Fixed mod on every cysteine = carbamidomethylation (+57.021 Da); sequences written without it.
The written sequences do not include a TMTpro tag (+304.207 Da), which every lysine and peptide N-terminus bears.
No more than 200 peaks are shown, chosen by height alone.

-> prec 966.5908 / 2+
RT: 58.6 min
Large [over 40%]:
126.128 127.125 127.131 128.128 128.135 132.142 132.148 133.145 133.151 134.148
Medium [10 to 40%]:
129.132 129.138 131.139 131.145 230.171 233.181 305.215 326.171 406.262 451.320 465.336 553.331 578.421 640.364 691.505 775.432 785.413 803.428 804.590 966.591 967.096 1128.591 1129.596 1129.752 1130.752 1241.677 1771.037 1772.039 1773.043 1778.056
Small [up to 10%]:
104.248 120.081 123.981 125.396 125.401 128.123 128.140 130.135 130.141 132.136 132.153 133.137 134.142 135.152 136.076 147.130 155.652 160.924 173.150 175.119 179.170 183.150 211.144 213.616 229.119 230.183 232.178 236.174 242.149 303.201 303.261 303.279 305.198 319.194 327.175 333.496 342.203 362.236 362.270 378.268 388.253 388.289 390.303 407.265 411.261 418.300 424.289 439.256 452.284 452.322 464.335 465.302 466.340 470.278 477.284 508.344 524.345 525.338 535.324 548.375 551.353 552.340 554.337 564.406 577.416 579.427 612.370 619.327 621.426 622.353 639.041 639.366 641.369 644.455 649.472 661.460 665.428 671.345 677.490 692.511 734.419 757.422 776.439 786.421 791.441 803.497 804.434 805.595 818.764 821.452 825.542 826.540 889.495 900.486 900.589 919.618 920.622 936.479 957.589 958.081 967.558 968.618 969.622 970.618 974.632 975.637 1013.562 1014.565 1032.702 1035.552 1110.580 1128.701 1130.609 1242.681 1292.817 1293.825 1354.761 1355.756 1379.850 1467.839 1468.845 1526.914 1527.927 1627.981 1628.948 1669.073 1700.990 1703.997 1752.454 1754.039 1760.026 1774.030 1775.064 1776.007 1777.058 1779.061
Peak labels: nothing assigned
Candidate: not identified

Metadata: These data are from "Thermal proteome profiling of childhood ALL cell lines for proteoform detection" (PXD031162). Source species: Homo sapiens. Experimental condition: material: cells; health: childhood B cell precursor acute lymphoblastic leukemia; extract: soluble protein after heat treatment; fraction: 56. Protein digestion was performed with trypsin. The instrument in this experiment was Q Exactive HF; ions were fragmented by HCD.